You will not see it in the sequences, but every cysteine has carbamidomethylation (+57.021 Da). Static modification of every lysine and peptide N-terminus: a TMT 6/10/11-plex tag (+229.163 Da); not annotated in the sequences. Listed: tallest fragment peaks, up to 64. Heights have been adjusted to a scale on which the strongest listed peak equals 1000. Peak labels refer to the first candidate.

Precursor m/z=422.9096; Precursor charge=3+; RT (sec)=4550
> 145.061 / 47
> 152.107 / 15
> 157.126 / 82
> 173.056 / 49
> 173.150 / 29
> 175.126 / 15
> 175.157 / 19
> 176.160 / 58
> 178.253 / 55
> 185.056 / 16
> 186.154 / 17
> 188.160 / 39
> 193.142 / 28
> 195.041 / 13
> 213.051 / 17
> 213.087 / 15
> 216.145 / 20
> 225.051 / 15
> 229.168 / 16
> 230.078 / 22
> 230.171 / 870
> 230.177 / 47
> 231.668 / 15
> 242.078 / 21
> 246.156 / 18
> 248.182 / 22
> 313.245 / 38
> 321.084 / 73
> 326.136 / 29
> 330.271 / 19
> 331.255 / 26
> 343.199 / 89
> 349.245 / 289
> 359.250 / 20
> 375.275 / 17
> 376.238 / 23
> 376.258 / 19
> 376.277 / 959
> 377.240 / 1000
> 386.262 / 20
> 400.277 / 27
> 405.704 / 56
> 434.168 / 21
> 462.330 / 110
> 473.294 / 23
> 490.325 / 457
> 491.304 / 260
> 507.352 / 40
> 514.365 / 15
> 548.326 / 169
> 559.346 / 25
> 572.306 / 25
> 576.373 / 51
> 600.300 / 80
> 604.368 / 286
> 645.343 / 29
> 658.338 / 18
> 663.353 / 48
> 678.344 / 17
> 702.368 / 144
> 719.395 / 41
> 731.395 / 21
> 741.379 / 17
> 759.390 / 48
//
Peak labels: {"y1": 376.28, "y2": 491.30, "y2²⁺": 246.16, "y3": 548.33, "y4": 663.35, "b1": 377.24, "b2": 490.33, "b3": 604.37, "b4": 719.40, "y1-NH3": 359.25, "y2-H2O": 473.29, "y4-H2O": 645.34, "b4-NH3": 702.37, "b5-NH3": 759.39, "a1": 349.25, "a2": 462.33, "a3": 576.37, "int(DG-CO)": 145.06, "int(DG)": 173.06, "int(ND)": 230.08, "tag ion": 230.17}
Sequences that fit:
  FLNDGDK (high)
Mods: only the fixed ones; Error: +3.8 ppm; Share of listed intensity explained: 79%; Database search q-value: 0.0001; Protein match: Translation initiation factor IF-3 (infC, B8FZK0); Location: 136-142; Taxon: Desulfitobacterium hafniense

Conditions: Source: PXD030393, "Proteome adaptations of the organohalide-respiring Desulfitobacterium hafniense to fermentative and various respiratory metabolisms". The origin of the sample is Desulfitobacterium hafniense DCB-2. The proteins were cleaved with trypsin. Tandem mass spectra were obtained on Orbitrap Fusion Lumos by means of HCD fragmentation.